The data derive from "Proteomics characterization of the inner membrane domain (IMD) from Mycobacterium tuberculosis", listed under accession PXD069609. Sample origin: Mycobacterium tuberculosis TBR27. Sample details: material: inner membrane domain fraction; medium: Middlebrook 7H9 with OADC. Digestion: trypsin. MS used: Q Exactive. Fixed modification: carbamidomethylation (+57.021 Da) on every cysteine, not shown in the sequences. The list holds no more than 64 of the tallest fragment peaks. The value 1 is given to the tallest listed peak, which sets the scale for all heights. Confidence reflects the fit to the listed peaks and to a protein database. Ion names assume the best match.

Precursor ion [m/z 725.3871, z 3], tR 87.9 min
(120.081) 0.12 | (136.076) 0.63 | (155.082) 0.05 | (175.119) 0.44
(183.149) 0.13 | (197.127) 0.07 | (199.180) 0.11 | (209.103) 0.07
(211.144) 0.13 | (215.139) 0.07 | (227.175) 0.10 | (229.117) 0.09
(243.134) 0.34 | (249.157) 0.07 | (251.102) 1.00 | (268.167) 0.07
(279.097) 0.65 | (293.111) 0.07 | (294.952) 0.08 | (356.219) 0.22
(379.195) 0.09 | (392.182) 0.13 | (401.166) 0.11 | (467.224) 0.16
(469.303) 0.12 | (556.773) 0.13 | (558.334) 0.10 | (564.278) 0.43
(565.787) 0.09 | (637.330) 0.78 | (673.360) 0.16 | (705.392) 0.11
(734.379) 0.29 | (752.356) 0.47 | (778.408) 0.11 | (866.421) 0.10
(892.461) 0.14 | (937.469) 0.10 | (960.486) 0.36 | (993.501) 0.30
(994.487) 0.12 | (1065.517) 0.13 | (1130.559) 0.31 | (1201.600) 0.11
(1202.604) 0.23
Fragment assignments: 175.12 [y1]; 467.22 [y3]; 564.28 [y4]; 734.38 [y6]; 892.46 [y8]; 993.50 [y9]; 1130.56 [y10]; 565.79 [y10 2+]; 1201.60 [y11]; 279.10 [b2]; 392.18 [b3]; 556.77 [y10-H2O 2+]; 251.10 [a2]; 183.15 [internal LP-CO]; 199.18 [internal IL-CO]; 209.10 [internal AH]; 211.14 [internal LP]; 215.14 [internal LE-CO]; 227.18 [internal IL]; 243.13 [internal LE]; 268.17 [internal GLP]; 293.11 [internal YE]; 356.22 [internal ILE]; 469.30 [internal ILEL]; 136.08 [immonium Y]
Match: DYILELLLAHTSAGLPYER - almost certain
Mods: none; Elemental formula: C100H156N24O30; Bond coverage: 10 of 18; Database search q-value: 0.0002; Source protein: Phosphate acetyltransferase (pta, P9WHP1); Observed mass: 2173.139 Da; Residues the ladder does not order: D1-Y2, L4-L8, S12-A13, G14-L15, Y17-E18